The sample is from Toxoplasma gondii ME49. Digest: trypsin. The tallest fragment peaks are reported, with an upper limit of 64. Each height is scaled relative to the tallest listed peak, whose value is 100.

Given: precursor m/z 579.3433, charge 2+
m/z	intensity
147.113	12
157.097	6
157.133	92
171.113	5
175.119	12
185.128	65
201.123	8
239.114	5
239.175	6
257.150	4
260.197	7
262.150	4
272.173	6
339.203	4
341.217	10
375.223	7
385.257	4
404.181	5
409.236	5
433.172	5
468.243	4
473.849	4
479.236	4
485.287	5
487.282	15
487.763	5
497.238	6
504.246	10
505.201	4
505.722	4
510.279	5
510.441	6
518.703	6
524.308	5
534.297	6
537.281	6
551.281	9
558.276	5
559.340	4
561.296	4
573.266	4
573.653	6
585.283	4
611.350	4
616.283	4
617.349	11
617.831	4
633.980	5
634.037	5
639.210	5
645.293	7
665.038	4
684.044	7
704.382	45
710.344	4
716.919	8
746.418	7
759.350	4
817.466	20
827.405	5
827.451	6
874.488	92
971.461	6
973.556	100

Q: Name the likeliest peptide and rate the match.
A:
  AIVGLSLEDIK, 99%

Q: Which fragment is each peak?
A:
147.113,y1
157.097,internal-VG
157.133,a2
171.113,internal-GL
185.128,b2
201.123,internal-LS
260.197,y2
341.217,b4
375.223,y3
409.236,y7(2+)
487.282,y9(2+)
617.349,y5
704.382,y6
817.466,y7
874.488,y8
973.556,y9

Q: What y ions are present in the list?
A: y1, y2, y3, y5, y6, y7, y8 and y9.

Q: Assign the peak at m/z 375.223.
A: The ion observed at m/z 375.223 is y3. It represents the last 3 residues (DIK), charge 1+.